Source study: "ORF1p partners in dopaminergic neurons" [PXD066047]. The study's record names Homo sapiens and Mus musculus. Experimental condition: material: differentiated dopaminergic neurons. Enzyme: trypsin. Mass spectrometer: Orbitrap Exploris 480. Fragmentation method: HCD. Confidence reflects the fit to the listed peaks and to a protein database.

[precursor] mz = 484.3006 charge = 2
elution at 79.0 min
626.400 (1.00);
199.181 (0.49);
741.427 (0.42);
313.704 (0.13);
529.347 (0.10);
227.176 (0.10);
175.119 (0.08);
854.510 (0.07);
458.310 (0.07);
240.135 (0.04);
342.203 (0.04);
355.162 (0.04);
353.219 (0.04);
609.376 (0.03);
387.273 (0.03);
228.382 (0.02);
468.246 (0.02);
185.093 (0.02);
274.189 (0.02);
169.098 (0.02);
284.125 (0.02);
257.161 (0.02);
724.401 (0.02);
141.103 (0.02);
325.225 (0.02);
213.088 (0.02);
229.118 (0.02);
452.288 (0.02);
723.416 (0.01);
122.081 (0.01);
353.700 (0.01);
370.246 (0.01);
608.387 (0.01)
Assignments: 175.119 = y1 | 458.310 = y4 | 529.347 = y5 | 626.400 = y6 | 313.704 = y6(2+) | 741.427 = y7 | 854.510 = y8 | 227.176 = b2 | 342.203 = b3 | 609.376 = y6-NH3 | 723.416 = y7-H2O | 724.401 = y7-NH3 | 199.181 = a2 | 141.103 = int PA-CO | 169.098 = int PA | 185.093 = int DP-CO | 213.088 = int DP | 229.118 = int LD | 284.125 = int DPA | 452.288 = int PALLG
ID: LLDPALLGR, 45%; else LLDAPLLGR, 25%
These differ by one swap of neighbours.
Precursor neutral mass: 966.587 Da